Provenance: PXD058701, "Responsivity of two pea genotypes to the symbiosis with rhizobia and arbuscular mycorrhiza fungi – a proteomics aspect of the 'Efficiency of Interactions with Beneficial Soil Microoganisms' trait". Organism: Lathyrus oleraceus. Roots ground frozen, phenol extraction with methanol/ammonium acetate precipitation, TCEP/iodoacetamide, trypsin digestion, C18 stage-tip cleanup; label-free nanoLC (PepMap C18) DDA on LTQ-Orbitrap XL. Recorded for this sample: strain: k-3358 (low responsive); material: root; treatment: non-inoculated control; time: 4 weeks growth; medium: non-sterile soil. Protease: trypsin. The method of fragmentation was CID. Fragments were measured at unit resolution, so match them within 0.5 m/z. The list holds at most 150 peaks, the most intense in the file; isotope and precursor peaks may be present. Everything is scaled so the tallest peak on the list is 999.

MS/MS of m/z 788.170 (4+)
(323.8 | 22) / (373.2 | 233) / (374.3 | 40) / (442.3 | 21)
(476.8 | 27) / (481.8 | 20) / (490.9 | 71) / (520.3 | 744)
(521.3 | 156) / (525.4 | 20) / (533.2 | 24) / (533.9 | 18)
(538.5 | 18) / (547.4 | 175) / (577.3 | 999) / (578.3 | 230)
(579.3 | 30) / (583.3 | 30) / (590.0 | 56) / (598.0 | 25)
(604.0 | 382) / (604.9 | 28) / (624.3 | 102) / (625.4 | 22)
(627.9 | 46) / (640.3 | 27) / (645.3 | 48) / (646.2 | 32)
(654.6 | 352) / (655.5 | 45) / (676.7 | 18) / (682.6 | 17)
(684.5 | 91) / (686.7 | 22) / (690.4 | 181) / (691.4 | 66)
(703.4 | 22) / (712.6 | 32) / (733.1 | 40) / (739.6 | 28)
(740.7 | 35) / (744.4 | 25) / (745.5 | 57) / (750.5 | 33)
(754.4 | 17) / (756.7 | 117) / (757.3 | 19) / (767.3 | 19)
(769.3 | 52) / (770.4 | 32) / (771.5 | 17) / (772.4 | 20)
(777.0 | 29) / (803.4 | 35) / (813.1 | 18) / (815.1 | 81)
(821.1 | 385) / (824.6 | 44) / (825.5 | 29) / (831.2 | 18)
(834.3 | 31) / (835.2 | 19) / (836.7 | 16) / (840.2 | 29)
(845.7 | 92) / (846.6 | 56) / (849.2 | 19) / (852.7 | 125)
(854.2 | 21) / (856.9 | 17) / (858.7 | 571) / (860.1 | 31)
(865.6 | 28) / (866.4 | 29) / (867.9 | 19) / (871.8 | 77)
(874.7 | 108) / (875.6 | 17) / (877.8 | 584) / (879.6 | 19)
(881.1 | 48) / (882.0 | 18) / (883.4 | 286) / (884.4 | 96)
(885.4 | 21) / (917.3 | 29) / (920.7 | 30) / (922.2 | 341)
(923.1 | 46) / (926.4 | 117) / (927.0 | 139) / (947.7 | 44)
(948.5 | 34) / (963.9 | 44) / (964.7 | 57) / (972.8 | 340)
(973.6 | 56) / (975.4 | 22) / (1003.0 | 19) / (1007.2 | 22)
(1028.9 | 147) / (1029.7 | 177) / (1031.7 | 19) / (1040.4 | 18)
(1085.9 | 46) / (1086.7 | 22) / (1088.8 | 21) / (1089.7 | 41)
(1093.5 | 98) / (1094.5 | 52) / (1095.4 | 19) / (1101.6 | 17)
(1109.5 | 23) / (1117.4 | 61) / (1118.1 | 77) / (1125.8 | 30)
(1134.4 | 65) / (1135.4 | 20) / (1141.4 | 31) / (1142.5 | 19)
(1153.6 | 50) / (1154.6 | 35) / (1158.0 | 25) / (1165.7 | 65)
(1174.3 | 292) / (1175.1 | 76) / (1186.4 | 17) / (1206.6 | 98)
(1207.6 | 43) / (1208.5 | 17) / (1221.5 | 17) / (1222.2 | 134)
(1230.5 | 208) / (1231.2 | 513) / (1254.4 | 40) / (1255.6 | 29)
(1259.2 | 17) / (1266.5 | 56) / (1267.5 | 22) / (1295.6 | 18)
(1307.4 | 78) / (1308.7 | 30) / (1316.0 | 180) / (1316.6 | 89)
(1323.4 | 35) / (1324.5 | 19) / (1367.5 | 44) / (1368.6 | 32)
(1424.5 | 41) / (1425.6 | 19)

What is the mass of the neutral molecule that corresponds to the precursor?
3148.651 Da [(m/z − 1.00728) × 4].

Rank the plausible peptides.
  MGAPPKSDVPIITPNELTEADGLLLGFPTR - confident

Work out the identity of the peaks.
{"373.2": "y3", "374.3": "y3 iso1", "520.3": "y4", "521.3": "y4 iso1", "547.4": "b11++", "577.3": "y5", "578.3": "y5 iso1", "604.0": "b12++", "654.6": "b13++", "690.4": "y6", "691.4": "y6 iso1", "803.4": "y7", "866.4": "b9-NH3", "883.4": "b9", "884.4": "b9 iso1", "922.2": "y17++", "972.8": "y18++", "1028.9": "y19++", "1093.5": "b11", "1094.5": "b11 iso1", "1174.3": "b23++", "1206.6": "b12", "1207.6": "b12 iso1", "1230.5": "b24++", "1316.0": "b26++"}

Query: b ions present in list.
b9, b11, b12, b13, b23, b24 and b26.

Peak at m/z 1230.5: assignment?
The peak at m/z 1230.5 is assigned to b24++, which represents the first 24 residues (MGAPPKSDVPIITPNELTEADGLL), charge 2+.